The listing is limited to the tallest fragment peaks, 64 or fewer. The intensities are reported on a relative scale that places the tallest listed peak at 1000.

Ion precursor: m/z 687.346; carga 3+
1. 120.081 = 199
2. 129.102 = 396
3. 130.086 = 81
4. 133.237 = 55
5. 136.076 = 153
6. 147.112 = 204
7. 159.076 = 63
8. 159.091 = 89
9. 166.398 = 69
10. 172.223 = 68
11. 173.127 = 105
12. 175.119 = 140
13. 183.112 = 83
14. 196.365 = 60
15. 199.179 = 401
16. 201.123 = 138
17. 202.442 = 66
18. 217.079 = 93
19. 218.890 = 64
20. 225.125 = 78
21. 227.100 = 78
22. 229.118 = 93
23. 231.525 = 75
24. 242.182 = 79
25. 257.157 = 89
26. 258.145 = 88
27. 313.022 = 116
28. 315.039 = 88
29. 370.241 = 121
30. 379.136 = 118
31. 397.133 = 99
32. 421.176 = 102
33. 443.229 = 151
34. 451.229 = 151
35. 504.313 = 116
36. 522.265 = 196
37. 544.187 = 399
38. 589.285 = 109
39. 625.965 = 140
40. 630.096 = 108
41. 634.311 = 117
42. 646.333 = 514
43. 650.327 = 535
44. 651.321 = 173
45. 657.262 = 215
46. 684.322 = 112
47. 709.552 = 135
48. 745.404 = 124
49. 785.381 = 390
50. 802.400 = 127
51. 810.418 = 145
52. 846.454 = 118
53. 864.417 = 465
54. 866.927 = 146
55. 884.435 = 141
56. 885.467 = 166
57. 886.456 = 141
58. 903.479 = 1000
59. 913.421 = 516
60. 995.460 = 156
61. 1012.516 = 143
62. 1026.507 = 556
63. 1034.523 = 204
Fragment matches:
- 147.112: y1
- 646.333: y5
- 745.404: y6
- 846.454: y7
- 903.479: y8
- 1034.523: y9
- 544.187: b5
- 657.262: b6
- 785.381: b7
- 913.421: b8
- 1026.507: b9
- 129.102: y1-H2O
- 130.086: y1-NH3
- 258.145: y2-NH3
- 370.241: y3-H2O
- 885.467: y8-H2O
- 886.456: y8-NH3
- 397.133: b4-H2O
- 884.435: b16-H2O²⁺
- 159.076: int. GT
- 173.127: int. TV-CO
- 183.112: int. TV-H2O
- 201.123: int. TV
- 217.079: int. SE
- 229.118: int. VE
ID: (-17.03)-QSSEEIKQLMGTVEELQK
Estimated probability: 0.99
Not ruled out: -
PTMs: cyclisation to pyroglutamate on the N-terminus; Molecular formula: C87H146N22O33S; Calculated mass: 2059.0143 Da; Bonds covered: 10 of 17; From protein: A-kinase anchor protein 9 (AKAP9, Q99996); Location: 389-406; Protein's organism: Homo sapiens; Measured neutral mass: 2059.016 Da; Order not fixed by the main ion series: Q1-E5, E14-Q17

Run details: Derived from Homo sapiens. Peptides were produced with trypsin as the protease. Fragmented by HCD.